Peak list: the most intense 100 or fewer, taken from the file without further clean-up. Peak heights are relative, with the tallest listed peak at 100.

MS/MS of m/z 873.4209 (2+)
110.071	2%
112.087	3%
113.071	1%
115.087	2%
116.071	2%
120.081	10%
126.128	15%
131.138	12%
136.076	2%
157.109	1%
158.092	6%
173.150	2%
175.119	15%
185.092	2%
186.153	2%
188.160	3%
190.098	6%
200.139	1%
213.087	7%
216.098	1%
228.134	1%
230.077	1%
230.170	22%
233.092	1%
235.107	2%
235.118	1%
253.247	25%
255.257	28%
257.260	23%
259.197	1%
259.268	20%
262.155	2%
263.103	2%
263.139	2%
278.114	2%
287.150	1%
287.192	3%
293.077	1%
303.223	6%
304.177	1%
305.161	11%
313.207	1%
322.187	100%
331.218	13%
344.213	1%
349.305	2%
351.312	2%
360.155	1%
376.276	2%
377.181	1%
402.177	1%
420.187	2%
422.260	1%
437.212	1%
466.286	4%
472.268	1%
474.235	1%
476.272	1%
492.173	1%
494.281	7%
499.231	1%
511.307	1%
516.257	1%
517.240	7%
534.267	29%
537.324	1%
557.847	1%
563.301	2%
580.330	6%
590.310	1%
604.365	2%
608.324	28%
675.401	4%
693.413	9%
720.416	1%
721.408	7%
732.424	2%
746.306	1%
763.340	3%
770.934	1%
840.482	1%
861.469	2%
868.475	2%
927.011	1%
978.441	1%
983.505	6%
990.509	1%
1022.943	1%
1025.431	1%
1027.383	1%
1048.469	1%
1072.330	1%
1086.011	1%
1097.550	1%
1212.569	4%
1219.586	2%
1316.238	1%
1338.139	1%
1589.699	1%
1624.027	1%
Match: [TMT6plex]-TYNIFDNDPDFR (secure, 99%)
Molecular formula: C76[13C]4H113N18[15N]O25
Calculated monoisotopic mass: 1744.8260 Da
Precursor mass error: +0.7 ppm
Backbone bonds with an ion: 11 of 11
Protein match: Cupin type-1 domain-containing protein (KIW84_024656, A0A9D5BCZ9)
Position in protein: 244-255
Species: Pisum sativum
Precursor neutral mass: 1744.827 Da
Fragment matches:
m/z 112.087: R-NH3 immonium
m/z 120.081: F immonium
m/z 126.128: reporter ion
m/z 131.138: reporter ion
m/z 136.076: Y immonium
m/z 157.109: y(1)-H2O
m/z 158.092: y(1)-NH3
m/z 175.119: y(1)
m/z 185.092: DP-CO internal
m/z 200.139: NI-CO internal
m/z 213.087: DP internal
m/z 228.134: NI internal
m/z 230.077: DN internal
m/z 230.170: tag ion
m/z 235.107: FD-CO internal
m/z 263.103: FD internal
m/z 278.114: YN internal
m/z 303.223: a(1)
m/z 304.177: y(2)-H2O
m/z 305.161: y(2)-NH3
m/z 322.187: y(2)
m/z 331.218: b(1)
m/z 360.155: PDF internal
m/z 420.187: y(3)-NH3
m/z 437.212: y(3)
m/z 466.286: a(2)
m/z 476.272: b(2)-H2O
m/z 492.173: FDND internal
m/z 494.281: b(2)
m/z 516.257: y(4)-H2O
m/z 517.240: y(4)-NH3
m/z 534.267: y(4)
m/z 580.330: a(3)
m/z 590.310: b(3)-H2O
m/z 608.324: b(3)
m/z 693.413: a(4)
m/z 721.408: b(4)
m/z 746.306: y(6)-NH3
m/z 763.340: y(6)
m/z 840.482: a(5)
m/z 868.475: b(5)
m/z 983.505: b(6)
m/z 1025.431: y(8)
m/z 1097.550: b(7)
m/z 1212.569: b(8)

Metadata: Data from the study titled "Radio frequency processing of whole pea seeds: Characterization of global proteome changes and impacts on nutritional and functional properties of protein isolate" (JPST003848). Sample organism: Lathyrus oleraceus subsp. oleraceus. Experimental condition: material: seed protein isolate. Proteolytic enzyme: trypsin. The experiment used Q Exactive as its mass spectrometer.